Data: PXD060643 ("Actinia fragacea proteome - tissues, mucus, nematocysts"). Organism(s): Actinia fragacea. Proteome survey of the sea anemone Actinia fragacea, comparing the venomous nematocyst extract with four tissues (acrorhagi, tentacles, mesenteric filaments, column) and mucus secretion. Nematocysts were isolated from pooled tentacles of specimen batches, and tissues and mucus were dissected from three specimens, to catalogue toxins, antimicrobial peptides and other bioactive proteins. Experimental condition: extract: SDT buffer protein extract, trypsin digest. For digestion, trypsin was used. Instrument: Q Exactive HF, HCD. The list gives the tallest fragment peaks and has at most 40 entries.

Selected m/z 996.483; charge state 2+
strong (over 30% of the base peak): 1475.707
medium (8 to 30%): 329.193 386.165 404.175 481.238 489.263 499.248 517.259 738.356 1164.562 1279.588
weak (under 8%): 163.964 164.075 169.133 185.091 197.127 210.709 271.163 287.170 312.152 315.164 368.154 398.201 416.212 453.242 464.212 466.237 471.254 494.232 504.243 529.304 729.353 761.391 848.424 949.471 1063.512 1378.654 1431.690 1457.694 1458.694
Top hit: TTSGGIPVDTNTSTMTVGPR
Match confidence: 99%
PTMs: none; Calculated monoisotopic mass: 1990.9630 Da; Explained intensity: 79%; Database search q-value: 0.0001; Protein: Catalase (LOC116300772, A0A6P8IFP3); Location: 25-44; Observed mass: 1990.951 Da; Residues the ladder does not order: T1-G5, T14-M15, T16-V17, G18-R20
Peaks accounted for: 169.133: int. PV-CO | 185.091: b2-H2O | 197.127: int. PV | 312.152: int. PVD | 315.164: int. SGGI | 329.193: y3 | 386.165: b5-H2O | 404.175: b5 | 489.263: a6 | 499.248: b6-H2O | 517.259: b6 | 529.304: y5 | 729.353: y14-H2O++ | 738.356: y14++ | 761.391: y7 | 848.424: y8 | 949.471: y9 | 1063.512: y10 | 1164.562: y11 | 1279.588: y12 | 1378.654: y13 | 1457.694: y14-H2O | 1458.694: y14-H2O isotope | 1475.707: y14